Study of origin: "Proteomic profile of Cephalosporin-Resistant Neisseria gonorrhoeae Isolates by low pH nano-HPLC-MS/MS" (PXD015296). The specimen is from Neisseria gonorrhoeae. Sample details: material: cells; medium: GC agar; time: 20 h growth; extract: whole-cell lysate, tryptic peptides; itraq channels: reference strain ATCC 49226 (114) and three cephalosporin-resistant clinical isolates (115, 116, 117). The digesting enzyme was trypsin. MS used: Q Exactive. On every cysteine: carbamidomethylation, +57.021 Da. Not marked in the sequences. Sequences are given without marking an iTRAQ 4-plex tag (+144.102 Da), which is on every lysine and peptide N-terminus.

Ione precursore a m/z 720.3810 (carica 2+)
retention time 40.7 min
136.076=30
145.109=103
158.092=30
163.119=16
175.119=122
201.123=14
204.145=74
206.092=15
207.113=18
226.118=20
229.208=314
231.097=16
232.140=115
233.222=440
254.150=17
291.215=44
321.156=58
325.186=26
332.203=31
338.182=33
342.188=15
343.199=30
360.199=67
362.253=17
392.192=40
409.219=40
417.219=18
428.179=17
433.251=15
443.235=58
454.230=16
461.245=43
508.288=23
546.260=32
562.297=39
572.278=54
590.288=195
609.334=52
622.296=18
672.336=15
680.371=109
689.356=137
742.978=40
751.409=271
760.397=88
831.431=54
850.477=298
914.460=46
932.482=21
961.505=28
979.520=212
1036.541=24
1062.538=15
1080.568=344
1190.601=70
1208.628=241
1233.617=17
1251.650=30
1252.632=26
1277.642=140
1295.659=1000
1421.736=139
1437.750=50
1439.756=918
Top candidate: SQTEVAATVAYR, 0.99
Chemical formula: C59[13C]3H102N17[15N]O21
Calculated mass: 1438.7538 Da
Precursor error: -4.4 ppm
Explained intensity: 61%
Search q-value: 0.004
Annotated peaks:
1439.756	prec+
1080.568	y10+
850.477	y8+
751.409	y7+
1208.628	y11+
979.520	y9+
590.288	b4+
689.356	b5+
175.119	y1+
232.140	b1+
680.371	y6+
145.109	cleaved tag
760.397	b6+
204.145	a1+
360.199	b2+
443.235	b3-H2O+
321.156	y2-NH3+
572.278	b4-H2O+
831.431	b7+
609.334	y5+
914.460	b8-H2O+
461.245	b3+
392.192	y3-NH3+
409.219	y3+
562.297	a4+
338.182	y2+
332.203	a2+
136.076	imm Y
343.199	int. VAAT
158.092	y1-NH3+
961.505	y9-H2O+
508.288	y4+
932.482	b8+
231.097	int. TE
433.251	a3+
672.336	b5-NH3+
342.188	b2-H2O+
201.123	int. TV